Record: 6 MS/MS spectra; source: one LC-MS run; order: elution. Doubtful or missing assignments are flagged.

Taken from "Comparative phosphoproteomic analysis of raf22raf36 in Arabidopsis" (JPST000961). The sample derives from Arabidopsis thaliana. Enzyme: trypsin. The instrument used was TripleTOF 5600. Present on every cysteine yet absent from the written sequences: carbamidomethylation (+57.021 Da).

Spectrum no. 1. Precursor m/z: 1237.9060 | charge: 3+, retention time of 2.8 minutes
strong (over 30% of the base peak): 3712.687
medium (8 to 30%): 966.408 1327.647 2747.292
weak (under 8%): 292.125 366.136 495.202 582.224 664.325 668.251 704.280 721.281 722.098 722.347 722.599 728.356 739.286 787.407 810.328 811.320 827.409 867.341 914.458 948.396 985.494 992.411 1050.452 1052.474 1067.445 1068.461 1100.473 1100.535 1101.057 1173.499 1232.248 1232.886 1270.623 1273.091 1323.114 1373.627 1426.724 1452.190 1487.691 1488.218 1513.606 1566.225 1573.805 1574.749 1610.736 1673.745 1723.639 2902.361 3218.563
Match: DSYQSSAAGVTTDNDPNNTTVFVGGLDASVTDDHLK
P(correct): 90%
Explained peaks:
| m/z | ion |
|---|---|
| 728.356 | y6+ |
| 914.458 | y8+ |
| 985.494 | y9+ |
| 1100.535 | y10+ |
| 1270.623 | y12+ |
| 1327.647 | y13+ |
| 664.325 | y13++ |
| 1426.724 | y14+ |
| 1573.805 | y15+ |
| 787.407 | y15++ |
| 1323.114 | y25++ |
| 1373.627 | y26++ |
| 2902.361 | y28+ |
| 1566.225 | y31++ |
| 3218.563 | y32+ |
| 366.136 | b3+ |
| 668.251 | b6+ |
| 739.286 | b7+ |
| 810.328 | b8+ |
| 867.341 | b9+ |
| 966.408 | b10+ |
| 1067.445 | b11+ |
| 721.281 | b7-H2O+ |
| 948.396 | b10-H2O+ |
| 1050.452 | b11-NH3+ |
| 1232.248 | precursor-NH3+++ |

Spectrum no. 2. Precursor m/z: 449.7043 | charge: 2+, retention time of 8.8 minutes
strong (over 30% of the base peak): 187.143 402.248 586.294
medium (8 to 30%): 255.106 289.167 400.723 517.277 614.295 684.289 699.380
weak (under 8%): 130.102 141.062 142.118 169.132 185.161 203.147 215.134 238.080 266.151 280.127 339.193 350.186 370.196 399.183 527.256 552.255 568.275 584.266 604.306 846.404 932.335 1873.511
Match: TLS[Phospho]DLNR
P(correct): 90%
Also possible: T[Phospho]LSDLNR, 5%
Explained peaks (top candidate):
| m/z | ion |
|---|---|
| 289.167 | y2+ |
| 402.248 | y3+ |
| 517.277 | y4+ |
| 399.183 | y6++ |
| 586.294 | y5-H3PO4+ |
| 699.380 | y6-H3PO4+ |
| 350.186 | y6-H3PO4++ |
| 187.143 | a2+ |
| 400.723 | precursor-H3PO4++ |

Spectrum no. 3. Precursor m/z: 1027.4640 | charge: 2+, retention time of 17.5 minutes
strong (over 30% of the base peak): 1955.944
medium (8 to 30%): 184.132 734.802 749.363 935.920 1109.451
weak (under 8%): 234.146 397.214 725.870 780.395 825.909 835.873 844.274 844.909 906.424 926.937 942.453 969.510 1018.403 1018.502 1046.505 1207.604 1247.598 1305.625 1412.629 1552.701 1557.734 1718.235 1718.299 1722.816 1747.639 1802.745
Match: YSDVQRPVS[Phospho]GSGVASSYSK
P(correct): 65%
Also possible: YSDVQRPVSGS[Phospho]GVASSYSK, 10%
Explained peaks (top candidate):
| m/z | ion |
|---|---|
| 234.146 | y2+ |
| 397.214 | y3+ |
| 942.453 | y10+ |
| 1109.451 | y11+ |
| 844.909 | y16++ |
| 749.363 | b6+ |
| 1412.629 | b13+ |
| 780.395 | y8-H2O+ |
| 1207.604 | y13-H3PO4+ |
| 1552.701 | b15-H2O+ |
| 1722.816 | b17-H3PO4+ |

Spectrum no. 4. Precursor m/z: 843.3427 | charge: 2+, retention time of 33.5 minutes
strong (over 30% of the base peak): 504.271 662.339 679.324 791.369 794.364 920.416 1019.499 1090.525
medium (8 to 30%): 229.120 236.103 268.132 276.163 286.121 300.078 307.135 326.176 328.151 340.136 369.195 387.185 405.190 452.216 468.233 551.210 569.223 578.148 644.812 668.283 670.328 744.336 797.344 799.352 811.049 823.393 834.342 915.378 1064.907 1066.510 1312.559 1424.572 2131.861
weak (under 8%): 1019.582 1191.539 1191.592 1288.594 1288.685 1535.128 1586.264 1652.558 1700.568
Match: DDS[Phospho]PTAVEEASVEEK
P(correct): 99%
Explained peaks:
| m/z | ion |
|---|---|
| 504.271 | y4+ |
| 662.339 | y6+ |
| 791.369 | y7+ |
| 920.416 | y8+ |
| 1019.499 | y9+ |
| 1090.525 | y10+ |
| 1191.592 | y11+ |
| 644.812 | y12++ |
| 387.185 | y3-H2O+ |
| 679.324 | y13-H3PO4++ |
| 300.078 | b3-H3PO4+ |
| 578.148 | b5-H2O+ |
| 569.223 | b6-H3PO4+ |
| 668.283 | b7-H3PO4+ |
| 797.344 | b8-H3PO4+ |
| 1312.559 | b13-H3PO4+ |
| 794.364 | precursor-H3PO4++ |
| 834.342 | precursor-H2O++ |
| 229.120 | VE internal |

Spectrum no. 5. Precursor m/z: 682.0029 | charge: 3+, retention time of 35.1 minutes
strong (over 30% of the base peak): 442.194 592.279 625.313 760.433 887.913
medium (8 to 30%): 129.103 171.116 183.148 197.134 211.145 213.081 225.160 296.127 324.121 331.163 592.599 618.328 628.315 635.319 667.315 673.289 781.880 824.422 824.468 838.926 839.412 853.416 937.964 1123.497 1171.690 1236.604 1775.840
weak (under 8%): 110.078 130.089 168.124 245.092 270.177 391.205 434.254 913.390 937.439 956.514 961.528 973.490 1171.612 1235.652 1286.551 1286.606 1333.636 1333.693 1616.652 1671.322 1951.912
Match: VAVPDTQPLS[Phospho]NPPRTPM[Oxidation]K
P(correct): 55%
Also possible: VAVPDTQPLSNPPRT[Phospho]PM[Oxidation]K, 35%
Explained peaks (top candidate):
| m/z | ion |
|---|---|
| 391.205 | y3+ |
| 956.514 | y8+ |
| 1123.497 | y9+ |
| 1236.604 | y10+ |
| 1333.636 | y11+ |
| 667.315 | y11++ |
| 781.880 | y13++ |
| 887.913 | y15++ |
| 592.279 | y15+++ |
| 937.439 | y16++ |
| 171.116 | b2+ |
| 270.177 | b3+ |
| 129.103 | y1-H2O+ |
| 130.089 | y1-NH3+ |
| 1235.652 | y11-H3PO4+ |
| 618.328 | y11-H3PO4++ |
| 635.319 | y11-CH4SO++ |
| 838.926 | y15-H3PO4++ |
| 442.194 | PDTQ internal |

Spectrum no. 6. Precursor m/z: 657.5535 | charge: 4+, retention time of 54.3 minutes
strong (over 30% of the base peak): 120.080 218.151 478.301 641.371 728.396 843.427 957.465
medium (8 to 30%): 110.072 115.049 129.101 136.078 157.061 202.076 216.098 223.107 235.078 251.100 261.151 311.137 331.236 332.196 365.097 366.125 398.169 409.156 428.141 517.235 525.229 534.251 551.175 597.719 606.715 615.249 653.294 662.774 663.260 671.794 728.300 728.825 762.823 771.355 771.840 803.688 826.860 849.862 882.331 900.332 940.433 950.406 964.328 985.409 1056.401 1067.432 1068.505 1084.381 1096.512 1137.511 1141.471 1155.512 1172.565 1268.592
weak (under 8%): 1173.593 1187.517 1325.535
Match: SNGSDDHHNHQLLSQNDSYFLAK
P(correct): 90%
Explained peaks:
| m/z | ion |
|---|---|
| 218.151 | y2+ |
| 331.236 | y3+ |
| 478.301 | y4+ |
| 641.371 | y5+ |
| 728.396 | y6+ |
| 843.427 | y7+ |
| 957.465 | y8+ |
| 1172.565 | y10+ |
| 771.840 | b14++ |
| 950.406 | b17++ |
| 129.101 | y1-H2O+ |
| 1068.505 | y9-NH3+ |
| 1084.381 | b10-NH3+ |
| 1325.535 | b12-NH3+ |
| 662.774 | b12-H2O++ |
| 826.860 | b15-H2O++ |
| 985.409 | b18-NH3++ |
| 653.294 | precursor-NH3++++ |
| 216.098 | SQ internal |
| 332.196 | FLA internal |
| 110.072 | immonium H |
| 120.080 | immonium F |
| 136.078 | immonium Y |